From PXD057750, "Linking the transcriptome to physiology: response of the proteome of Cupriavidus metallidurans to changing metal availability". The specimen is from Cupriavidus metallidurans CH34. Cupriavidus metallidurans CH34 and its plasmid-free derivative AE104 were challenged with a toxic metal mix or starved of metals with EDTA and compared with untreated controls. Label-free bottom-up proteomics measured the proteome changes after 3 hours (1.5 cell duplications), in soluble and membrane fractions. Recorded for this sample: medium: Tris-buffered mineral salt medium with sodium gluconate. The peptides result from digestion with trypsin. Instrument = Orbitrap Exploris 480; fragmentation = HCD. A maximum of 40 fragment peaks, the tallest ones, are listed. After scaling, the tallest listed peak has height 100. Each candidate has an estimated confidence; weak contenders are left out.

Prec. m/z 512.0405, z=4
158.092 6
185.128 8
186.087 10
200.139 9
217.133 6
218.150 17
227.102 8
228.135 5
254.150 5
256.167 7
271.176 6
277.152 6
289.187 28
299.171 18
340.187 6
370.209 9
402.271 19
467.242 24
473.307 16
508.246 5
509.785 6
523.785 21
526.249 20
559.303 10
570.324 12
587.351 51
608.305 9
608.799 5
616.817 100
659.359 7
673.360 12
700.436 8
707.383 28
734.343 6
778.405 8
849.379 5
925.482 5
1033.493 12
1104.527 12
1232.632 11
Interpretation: KAALDAHPELADLLNALAAK [high]
Mods: none
Monoisotopic mass: 2044.1317 Da
Mass error: +0.6 ppm
Intensity explained: 88%
Bond coverage: 14 of 19
Protein match: Substrate-binding region of ABC-type glycine betaine transport system: QATfamily (Rmet_0800, Q1LQ90)
Protein's organism: Cupriavidus metallidurans
Residues whose order the peaks leave open: K1-A2, L4-A6, P8-E9, A19-K20
Peak annotations: 218.150 y(2); 289.187 y(3); 402.271 y(4); 473.307 y(5); 587.351 y(6); 700.436 y(7); 200.139 b(2); 271.176 b(3); 570.324 b(6); 707.383 b(7); 467.242 b(9)^2+; 523.785 b(10)^2+; 559.303 b(11)^2+; 1232.632 b(12); 616.817 b(12)^2+; 673.360 b(13)^2+; 254.150 b(3)-NH3; 277.152 b(6)-NH3^2+; 608.305 b(12)-NH3^2+; 778.405 b(15)-NH3^2+; 158.092 internal NA-CO; 185.128 internal AL; 186.087 internal NA; 227.102 internal PE; 228.135 internal LN; 256.167 internal AAL; 299.171 internal LNA; 340.187 internal PEL; 370.209 internal NALA; 526.249 internal PELAD